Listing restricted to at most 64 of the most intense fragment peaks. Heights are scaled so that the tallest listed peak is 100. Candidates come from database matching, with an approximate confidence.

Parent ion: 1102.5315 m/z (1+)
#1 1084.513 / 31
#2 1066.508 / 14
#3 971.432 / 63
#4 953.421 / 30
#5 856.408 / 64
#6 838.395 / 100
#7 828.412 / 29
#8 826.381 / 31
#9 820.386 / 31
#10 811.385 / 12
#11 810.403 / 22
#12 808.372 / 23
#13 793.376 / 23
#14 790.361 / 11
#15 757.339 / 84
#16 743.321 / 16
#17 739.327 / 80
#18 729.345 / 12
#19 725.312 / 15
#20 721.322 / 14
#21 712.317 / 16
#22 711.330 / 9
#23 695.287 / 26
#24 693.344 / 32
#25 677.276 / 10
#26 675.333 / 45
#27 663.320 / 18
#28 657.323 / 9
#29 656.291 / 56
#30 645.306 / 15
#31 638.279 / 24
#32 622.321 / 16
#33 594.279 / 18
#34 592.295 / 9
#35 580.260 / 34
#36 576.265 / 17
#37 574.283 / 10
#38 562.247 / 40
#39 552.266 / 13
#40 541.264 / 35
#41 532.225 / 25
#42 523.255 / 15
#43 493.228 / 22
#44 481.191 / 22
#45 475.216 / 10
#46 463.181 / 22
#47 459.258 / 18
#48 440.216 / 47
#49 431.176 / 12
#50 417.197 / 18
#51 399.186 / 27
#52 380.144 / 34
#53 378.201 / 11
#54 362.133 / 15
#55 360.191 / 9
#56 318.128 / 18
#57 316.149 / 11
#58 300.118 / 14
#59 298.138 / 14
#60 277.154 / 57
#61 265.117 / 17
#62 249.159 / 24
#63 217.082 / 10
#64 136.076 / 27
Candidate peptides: {"YLYTDTVDL": "almost certain"}
Formula: C51H75N9O18
Monoisotopic mass: 1101.5230 Da
Mass error: +1.1 ppm
Bonds covered: 7 of 8
Peak annotations: Y immonium (136.076); int TD (217.082); a_2 (249.159); int YT (265.117); b_2 (277.154); int DTV-18 (298.138); int TDT-18 (300.118); int DTV (316.149); int TDT (318.128); int LYT-18 (360.191); int YTD-18 (362.133); int LYT (378.201); int YTD (380.144); int TDTV (417.197); int DTVD (431.176); b_3 (440.216); int YTDT (481.191); int LYTD (493.228); b_4-18 (523.255); b_4 (541.264); b_5-18 (638.279); y_6-18 (645.306); b_5 (656.291); y_6 (663.320); a_6 (729.345); b_6-18 (739.327); b_6 (757.339); y_7-18 (808.372); y_7 (826.381); a_7 (828.412); b_7-18 (838.395); b_7 (856.408); b_8-18 (953.421); b_8 (971.432); precursor-18 (1084.513)

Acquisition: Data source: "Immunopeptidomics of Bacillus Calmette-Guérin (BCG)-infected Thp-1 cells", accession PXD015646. Sample details: organism: Homo sapiens infected with Mycobacterium bovis BCG; strain: THP-1; material: macrophage-like cells (PMA-differentiated); treatment: infection with BCG-GFP; extract: HLA class I-bound peptides (W6/32 immunoprecipitation); fraction: pooled even HPLC fractions. No protease was added before measurement. Data acquired on Orbitrap Fusion Lumos.